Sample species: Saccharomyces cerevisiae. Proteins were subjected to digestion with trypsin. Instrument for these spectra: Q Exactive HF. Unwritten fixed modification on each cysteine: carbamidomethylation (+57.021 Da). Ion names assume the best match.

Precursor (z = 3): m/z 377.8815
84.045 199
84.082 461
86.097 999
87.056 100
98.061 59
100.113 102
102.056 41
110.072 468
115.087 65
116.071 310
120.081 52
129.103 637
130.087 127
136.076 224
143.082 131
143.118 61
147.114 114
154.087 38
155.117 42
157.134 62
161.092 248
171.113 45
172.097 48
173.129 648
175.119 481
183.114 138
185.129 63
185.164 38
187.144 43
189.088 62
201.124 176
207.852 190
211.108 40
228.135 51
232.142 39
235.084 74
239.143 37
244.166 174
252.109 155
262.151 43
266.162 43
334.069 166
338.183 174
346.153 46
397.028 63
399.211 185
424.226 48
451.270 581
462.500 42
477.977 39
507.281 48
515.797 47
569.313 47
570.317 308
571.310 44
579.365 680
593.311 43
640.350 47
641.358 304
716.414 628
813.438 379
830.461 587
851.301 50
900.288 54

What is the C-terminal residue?
Arginine, R.

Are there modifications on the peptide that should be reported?
No modification to report.

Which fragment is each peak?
[(175.119, "y1 +R"), (338.183, "y2 +Y"), (451.270, "y3 +I"), (579.365, "y4 +K"), (716.414, "y5 +H"), (830.461, "y6 +N"), (515.797, "y8^2+ +SI"), (189.088, "b2 +TS"), (813.438, "y6-NH3"), (507.281, "y8-NH3^2+"), (161.092, "a2"), (173.129, "int. SI-CO"), (183.114, "int. SI-H2O"), (201.124, "int. SI"), (228.135, "int. IN"), (252.109, "int. NH"), (266.162, "int. HK"), (84.082, "immonium K-NH3"), (86.097, "immonium L/I"), (87.056, "immonium N"), (110.072, "immonium H"), (136.076, "immonium Y")]

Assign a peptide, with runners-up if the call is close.
TSINHKIYR - firm, 99%

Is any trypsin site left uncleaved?
Number missed: 1, directly after K6.

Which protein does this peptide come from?
Large ribosomal subunit protein uL3 (RPL3, P14126), residues 276 to 284.

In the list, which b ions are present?
b2.